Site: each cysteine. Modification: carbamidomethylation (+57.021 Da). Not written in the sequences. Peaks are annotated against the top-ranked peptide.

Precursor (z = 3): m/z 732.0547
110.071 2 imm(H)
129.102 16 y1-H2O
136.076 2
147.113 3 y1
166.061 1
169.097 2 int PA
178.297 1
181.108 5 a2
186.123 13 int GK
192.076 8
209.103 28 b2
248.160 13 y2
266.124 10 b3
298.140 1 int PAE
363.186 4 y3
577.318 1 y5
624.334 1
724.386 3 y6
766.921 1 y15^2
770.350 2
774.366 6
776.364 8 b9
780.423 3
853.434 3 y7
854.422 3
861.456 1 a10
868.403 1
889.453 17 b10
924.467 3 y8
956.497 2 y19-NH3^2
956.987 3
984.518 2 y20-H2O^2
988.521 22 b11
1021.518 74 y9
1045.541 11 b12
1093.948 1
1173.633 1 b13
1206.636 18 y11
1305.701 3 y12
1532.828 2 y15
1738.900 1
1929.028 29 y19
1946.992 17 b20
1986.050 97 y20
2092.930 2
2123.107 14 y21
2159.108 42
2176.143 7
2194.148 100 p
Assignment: AHGPGLEGGLVGKPAEFTIDTK (99%)
PTMs: none; Elemental formula: C98H156N26O31; Calculated mass: 2193.1430 Da; Mass error: -0.3 ppm; Explained intensity: 86%; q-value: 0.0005; Measured neutral mass: 2193.142 Da

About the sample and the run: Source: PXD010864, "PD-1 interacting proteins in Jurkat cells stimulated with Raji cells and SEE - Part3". Species sampled: Homo sapiens. The sample was digested using trypsin. Mass spectrometer: Orbitrap Fusion Lumos. Charge deconvolution was applied to those fragments whose charge was readable.